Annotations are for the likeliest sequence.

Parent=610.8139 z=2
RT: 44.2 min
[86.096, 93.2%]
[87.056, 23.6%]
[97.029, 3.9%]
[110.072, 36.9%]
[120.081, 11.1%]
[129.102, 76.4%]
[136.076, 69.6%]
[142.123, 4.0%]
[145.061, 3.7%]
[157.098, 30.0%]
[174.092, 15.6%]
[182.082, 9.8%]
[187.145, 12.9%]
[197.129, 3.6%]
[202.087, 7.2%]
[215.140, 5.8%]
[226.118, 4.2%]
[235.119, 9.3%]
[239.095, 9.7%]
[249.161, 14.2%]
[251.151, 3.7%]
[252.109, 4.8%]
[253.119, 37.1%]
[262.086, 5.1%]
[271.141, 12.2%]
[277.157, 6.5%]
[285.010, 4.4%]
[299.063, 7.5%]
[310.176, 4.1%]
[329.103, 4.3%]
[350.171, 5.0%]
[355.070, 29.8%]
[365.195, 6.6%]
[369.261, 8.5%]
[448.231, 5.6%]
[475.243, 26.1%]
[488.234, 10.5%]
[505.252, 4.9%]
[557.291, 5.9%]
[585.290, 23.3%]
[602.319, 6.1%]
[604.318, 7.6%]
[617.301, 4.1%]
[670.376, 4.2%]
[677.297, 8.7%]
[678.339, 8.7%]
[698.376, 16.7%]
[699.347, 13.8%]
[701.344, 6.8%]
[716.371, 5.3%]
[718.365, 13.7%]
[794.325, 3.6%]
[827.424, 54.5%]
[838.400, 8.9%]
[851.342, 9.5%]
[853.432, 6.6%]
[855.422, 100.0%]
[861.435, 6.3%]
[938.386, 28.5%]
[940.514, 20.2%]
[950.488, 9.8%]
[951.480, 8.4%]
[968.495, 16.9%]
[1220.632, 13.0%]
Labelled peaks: {"86.096": "Imm-L/I", "87.056": "Imm-N", "110.072": "Imm-H", "129.102": "a2", "136.076": "Imm-Y", "157.098": "b2", "235.119": "internal PH", "249.161": "internal LY-CO", "251.151": "internal HL", "252.109": "internal NH", "253.119": "y2", "271.141": "b3", "277.157": "internal LY", "350.171": "y6-NH3++", "365.195": "internal NHL", "448.231": "internal VNPH", "488.234": "internal HVNH", "505.252": "b5", "585.290": "internal PHVNH", "604.318": "b6", "617.301": "y5", "698.376": "internal PHVNHL", "699.347": "y6-NH3", "701.344": "b7-NH3", "716.371": "y6", "718.365": "b7", "827.424": "a8", "838.400": "b8-NH3", "853.432": "y7", "855.422": "b8", "940.514": "a9", "950.488": "y8", "951.480": "b9-NH3", "968.495": "b9"}
Suggested sequence: GVNPHVNHLYA
Match confidence: high
PTMs: none
Theoretical neutral mass: 1219.6098 Da
Error: +2.8 ppm
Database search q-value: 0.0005
From protein: Plastin-3 (PLS3, P13797)
Position in protein: 411-421
Species: Homo sapiens
Neutral mass: 1219.613 Da
Order not shown by the fragments: G1-V2, Y10-A11

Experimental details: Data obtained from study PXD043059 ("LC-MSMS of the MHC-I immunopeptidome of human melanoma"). The sample under study is from Homo sapiens. Sample details: extract: MHC class I immunoprecipitated peptides. The analysis was done without digesting the sample with a protease. For these measurements the instrument was orbitrap.